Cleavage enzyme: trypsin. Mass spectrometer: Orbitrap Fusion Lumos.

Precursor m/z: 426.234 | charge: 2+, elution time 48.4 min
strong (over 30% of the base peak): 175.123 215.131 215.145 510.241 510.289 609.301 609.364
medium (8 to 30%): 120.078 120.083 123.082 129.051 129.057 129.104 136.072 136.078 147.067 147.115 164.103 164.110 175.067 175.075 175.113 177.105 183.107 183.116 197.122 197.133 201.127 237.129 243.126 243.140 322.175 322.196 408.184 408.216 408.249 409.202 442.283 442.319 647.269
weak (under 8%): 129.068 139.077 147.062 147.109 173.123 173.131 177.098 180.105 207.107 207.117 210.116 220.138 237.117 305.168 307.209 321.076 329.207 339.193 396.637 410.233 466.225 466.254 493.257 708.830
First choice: ELVTSFR
Confidence in the match: 98%
Modified residues: none | Calculated mass: 850.4549 Da | Intensity explained: 15% | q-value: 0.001 | Precursor neutral mass: 850.453 Da | Order taken from the database: E1-L2, V3-S5
Ion assignments: 175.123 (y1); 322.196 (y2); 305.168 (y5^2+); 243.140 (b2); 493.257 (y4-17); 215.145 (a2); 120.083 (F immonium)